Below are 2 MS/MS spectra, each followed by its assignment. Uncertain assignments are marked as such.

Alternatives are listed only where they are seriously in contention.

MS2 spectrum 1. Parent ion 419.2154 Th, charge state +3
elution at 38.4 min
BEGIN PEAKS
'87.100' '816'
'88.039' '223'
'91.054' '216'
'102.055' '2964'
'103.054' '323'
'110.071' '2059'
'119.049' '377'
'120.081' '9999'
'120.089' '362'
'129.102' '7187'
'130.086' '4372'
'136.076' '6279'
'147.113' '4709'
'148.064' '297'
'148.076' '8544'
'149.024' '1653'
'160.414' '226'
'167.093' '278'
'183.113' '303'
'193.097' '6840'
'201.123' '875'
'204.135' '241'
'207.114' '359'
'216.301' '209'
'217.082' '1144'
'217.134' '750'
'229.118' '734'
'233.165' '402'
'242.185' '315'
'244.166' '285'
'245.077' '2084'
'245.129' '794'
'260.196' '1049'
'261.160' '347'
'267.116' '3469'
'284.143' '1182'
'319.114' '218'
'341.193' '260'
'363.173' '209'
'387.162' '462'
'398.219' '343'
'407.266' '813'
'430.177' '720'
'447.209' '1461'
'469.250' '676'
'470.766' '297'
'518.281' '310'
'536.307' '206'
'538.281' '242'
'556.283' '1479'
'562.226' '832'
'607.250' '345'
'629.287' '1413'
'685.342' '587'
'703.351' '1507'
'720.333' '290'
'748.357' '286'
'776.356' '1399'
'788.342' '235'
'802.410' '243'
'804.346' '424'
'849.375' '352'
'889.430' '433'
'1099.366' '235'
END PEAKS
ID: [+57.0215]-YDRDLEFLK (likely)
Measured neutral mass: 1254.624 Da
Assignments:
ion	m/z
y1	147.113
y2	260.196
y3	407.266
y3^2+	204.135
y4	536.307
y8^2+	518.281
b4	607.250
b5	720.333
b6	849.375
y1-H2O	129.102
y1-NH3	130.086
y2-H2O	242.185
a1	193.097
int. DL-CO	201.123
int. DL	229.118
int. FL-CO	233.165
int. FL	261.160
int. DRD	387.162
imm. D	88.039
imm. E	102.055
imm. F	120.081
imm. Y	136.076

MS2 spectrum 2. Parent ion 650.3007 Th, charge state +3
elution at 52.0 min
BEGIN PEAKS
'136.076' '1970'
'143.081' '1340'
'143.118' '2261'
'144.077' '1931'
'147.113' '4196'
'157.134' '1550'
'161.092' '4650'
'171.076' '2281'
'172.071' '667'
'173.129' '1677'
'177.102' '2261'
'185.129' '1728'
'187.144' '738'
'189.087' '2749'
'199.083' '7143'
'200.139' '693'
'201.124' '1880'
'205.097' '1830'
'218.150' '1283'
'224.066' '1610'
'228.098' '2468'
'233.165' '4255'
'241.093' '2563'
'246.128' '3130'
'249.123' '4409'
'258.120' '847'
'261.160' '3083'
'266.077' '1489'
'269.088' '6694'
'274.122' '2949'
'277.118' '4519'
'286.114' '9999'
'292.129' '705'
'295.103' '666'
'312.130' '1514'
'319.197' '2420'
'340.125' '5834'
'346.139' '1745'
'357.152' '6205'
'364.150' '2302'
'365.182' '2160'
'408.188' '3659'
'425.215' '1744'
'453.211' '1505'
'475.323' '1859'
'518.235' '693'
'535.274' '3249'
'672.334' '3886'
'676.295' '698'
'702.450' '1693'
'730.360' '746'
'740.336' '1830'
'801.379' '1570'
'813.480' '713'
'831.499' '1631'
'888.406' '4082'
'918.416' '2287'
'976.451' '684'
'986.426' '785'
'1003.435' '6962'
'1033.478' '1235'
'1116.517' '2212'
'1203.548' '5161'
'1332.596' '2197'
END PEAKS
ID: [+57.0215]-NNALFESLDSEHSETAK (likely)
Measured neutral mass: 1947.880 Da
Assignments:
ion	m/z
y1	147.113
y2	218.150
y3	319.197
y5	535.274
y6	672.334
y7	801.379
y8	888.406
y9	1003.435
y10	1116.517
y11	1203.548
y12	1332.596
y13^2+	740.336
b1	172.071
b2	286.114
b3	357.152
y2-H2O	200.139
y2-NH3	201.124
b2-NH3	269.088
b3-NH3	340.125
b4-NH3	453.211
a1	144.077
a2	258.120
int. AL-CO	157.134
int. AL	185.129
int. LF-CO	233.165
int. FE-CO	249.123
int. LF	261.160
int. FE	277.118
int. FES-H2O	346.139
int. FES	364.150

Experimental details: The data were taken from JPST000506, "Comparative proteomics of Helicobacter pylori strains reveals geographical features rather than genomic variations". The proteins underwent trypsin digestion.